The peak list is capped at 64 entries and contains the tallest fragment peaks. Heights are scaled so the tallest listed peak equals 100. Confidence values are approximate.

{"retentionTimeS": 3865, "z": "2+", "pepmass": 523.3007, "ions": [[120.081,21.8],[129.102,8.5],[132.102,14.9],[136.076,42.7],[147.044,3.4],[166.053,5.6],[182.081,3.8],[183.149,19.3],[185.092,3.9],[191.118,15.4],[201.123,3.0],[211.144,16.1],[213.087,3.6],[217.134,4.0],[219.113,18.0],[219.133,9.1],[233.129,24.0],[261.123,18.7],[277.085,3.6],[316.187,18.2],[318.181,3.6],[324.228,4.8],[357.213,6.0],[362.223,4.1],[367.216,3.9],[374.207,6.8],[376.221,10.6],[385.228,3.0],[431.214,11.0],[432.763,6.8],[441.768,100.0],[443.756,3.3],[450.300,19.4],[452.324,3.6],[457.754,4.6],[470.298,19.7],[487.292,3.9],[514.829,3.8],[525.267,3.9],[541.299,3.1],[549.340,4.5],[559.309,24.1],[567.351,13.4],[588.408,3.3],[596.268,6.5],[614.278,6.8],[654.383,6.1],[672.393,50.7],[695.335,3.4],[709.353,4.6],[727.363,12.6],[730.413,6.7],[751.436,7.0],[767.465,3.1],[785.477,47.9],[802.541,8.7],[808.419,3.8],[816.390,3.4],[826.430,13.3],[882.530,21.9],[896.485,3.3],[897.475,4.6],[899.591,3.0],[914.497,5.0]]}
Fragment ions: y1 +L (132.102), y2 +S (219.133), y3 +P (316.187), y4 +D (431.214), y5 +K (559.309), y6 +L (672.393), y7 +L (785.477), y8 +P (882.530), y8^2 (441.768), b2 +YP (261.123), b3 +L (374.207), b4 +L (487.292), b6 +KD (730.413), b8 +PS (914.497), b8^2 (457.754), y2-H2O (201.123), y5-H2O (541.299), y6-H2O (654.383), y7-H2O (767.465), y8-H2O^2 (432.763), b8-H2O (896.485), b8-NH3 (897.475), a2 (233.129), PL-CO internal (183.149), PS internal (185.092), PL internal (211.144), DP internal (213.087), PLL internal (324.228), LKD internal (357.213), PLLK internal (452.324), LLKD internal (470.298), PLLKD internal (567.351), Imm-Y (136.076)
Peptide: YPLLKDPSL - near certain, 99%
Calculated monoisotopic mass: 1044.5855 Da | Intensity explained: 71% | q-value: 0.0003 | Protein: Carbohydrate sulfotransferase 4 (CHST4, Q8NCG5) | Position in protein: 188-196 | Taxon: Homo sapiens | Residues the ladder does not order: none
Apparently also in the isolation window: FAVLEDHTL, 2+, precursor 522.77. Ions: b2 (219.113), b3 (318.181), y5 (614.278), y6 (727.363), y7 (826.430)

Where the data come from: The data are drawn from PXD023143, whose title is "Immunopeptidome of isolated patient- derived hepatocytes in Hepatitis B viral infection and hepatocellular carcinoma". Sample origin: Homo sapiens. Experimental condition: extract: HLA-I bound peptides (immunoprecipitation). The peptides went into the measurement without being digested by a protease. MS2 spectra: HCD, acquired on Orbitrap Fusion Lumos.